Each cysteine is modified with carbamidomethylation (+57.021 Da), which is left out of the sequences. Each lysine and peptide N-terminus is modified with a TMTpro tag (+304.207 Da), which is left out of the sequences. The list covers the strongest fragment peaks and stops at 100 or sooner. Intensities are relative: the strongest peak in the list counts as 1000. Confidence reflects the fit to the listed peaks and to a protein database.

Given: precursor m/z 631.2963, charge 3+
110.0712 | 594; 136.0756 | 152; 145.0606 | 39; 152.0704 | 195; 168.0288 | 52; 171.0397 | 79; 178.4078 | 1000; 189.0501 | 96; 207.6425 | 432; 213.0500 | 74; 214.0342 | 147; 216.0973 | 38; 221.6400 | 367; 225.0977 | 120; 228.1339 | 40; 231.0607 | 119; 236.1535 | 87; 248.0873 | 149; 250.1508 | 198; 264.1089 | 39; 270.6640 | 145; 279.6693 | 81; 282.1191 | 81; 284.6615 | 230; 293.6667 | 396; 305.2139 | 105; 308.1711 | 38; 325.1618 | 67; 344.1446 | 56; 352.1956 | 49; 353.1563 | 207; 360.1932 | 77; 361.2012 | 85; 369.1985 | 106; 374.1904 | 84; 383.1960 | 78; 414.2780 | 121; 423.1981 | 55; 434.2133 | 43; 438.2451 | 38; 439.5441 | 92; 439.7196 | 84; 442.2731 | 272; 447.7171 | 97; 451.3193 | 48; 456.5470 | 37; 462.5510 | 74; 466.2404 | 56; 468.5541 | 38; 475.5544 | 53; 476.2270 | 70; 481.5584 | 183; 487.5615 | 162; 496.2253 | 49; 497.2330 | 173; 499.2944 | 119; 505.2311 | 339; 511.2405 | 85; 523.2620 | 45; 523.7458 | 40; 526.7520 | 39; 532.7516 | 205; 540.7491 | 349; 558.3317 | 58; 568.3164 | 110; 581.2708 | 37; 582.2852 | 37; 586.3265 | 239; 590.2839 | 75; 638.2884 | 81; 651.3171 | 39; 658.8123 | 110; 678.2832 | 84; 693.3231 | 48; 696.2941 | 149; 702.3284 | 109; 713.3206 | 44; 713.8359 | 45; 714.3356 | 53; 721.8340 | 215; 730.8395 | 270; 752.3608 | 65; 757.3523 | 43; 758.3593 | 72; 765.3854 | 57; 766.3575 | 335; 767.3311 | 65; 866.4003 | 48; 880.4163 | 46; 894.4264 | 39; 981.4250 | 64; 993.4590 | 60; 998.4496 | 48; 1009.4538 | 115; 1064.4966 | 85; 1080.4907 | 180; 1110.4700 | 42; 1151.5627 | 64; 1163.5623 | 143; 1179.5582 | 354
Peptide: unassigned
Measured neutral mass: 1890.867 Da

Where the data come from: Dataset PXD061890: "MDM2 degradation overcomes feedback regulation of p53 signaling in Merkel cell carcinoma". The specimen is from Homo sapiens. The digestion used trypsin. The instrument in this experiment was Orbitrap Fusion Lumos; ions were fragmented by HCD.